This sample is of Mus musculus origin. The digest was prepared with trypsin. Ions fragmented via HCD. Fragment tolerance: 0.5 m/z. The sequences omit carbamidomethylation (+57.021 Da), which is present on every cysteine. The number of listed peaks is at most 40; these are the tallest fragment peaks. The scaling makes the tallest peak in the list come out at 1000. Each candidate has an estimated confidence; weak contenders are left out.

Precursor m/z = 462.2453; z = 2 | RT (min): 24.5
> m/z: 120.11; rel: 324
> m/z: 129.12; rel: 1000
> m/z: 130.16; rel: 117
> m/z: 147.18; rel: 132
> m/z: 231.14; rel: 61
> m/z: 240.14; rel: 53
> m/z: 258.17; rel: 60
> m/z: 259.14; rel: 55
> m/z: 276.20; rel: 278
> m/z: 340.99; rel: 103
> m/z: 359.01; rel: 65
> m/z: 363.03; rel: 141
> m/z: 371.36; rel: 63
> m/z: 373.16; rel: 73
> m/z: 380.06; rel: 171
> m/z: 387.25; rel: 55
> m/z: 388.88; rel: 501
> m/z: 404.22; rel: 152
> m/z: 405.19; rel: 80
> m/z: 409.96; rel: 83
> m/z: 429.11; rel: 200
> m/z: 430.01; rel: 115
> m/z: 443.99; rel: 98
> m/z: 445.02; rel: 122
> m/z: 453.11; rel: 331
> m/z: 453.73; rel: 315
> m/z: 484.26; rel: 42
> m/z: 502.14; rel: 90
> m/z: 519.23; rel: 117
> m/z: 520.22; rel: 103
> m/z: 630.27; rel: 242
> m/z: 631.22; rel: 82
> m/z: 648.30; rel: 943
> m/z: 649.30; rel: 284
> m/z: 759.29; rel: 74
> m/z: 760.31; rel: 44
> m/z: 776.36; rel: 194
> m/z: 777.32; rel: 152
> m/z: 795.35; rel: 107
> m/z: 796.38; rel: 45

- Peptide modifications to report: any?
  None.

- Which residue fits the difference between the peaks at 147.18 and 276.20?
  The peaks are 129.02 apart, matching glutamate (E) with residue mass 129.04.

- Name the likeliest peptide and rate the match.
  KYLDQEK (98%)

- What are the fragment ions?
  129.12  y1-H2O
147.18  y1
258.17  y2-H2O
276.20  y2
404.22  y3
405.19  b3
453.11  precursor-H2O^2
502.14  y4-NH3 or b4-H2O
519.23  y4
630.27  b5-H2O
631.22  b5-H2O iso1
648.30  b5
649.30  b5 iso1
759.29  b6-H2O
795.35  y6
796.38  y6 iso1